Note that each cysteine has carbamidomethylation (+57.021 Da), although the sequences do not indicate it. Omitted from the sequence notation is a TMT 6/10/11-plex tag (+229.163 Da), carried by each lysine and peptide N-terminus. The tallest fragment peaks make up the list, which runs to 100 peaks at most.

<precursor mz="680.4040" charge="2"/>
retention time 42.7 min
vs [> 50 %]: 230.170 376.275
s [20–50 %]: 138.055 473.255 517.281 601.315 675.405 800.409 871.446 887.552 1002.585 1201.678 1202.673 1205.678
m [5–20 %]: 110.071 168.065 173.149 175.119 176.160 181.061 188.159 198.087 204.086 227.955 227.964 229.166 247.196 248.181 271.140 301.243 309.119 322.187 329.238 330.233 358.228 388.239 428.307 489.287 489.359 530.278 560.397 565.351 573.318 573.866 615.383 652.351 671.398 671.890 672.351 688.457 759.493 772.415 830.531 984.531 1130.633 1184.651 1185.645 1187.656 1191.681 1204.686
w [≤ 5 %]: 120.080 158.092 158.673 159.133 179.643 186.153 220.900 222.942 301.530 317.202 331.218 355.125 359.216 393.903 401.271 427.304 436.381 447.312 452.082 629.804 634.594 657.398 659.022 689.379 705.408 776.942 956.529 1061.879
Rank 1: QDGAAQALK - 99%
PTMs: only the fixed ones | Elemental formula: C53[13C]8H104N14[15N]2O18 | Calculated mass: 1358.7924 Da | Mass error: +0.8 ppm | Share of listed intensity explained: 48% | Order not fixed by the main ion series: none
Fragment ions: {"230.170": "whole tag", "271.140": "internal AAQ", "330.233": "a1", "358.228": "b1", "376.275": "y1", "473.255": "b2", "489.359": "y2", "530.278": "b3", "560.397": "y3", "573.318": "a4", "601.315": "b4", "671.398": "precursor-H2O++", "671.890": "precursor-NH3++", "672.351": "b5", "688.457": "y4", "759.493": "y5", "772.415": "a6", "800.409": "b6", "830.531": "y6", "871.446": "b7", "887.552": "y7", "984.531": "b8", "1002.585": "y8"}

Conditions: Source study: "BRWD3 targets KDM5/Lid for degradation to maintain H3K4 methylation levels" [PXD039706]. Organism(s): Drosophila melanogaster. Experimental condition: material: embryos; time: 18-24 h after egg laying; extract: anti-HA immunoprecipitation; mixed conditions: BRWD3-HA IP and Oregon-R control IP, 3 replicates each. The protein sample was treated with trypsin for digestion. Measured on Orbitrap Fusion (HCD).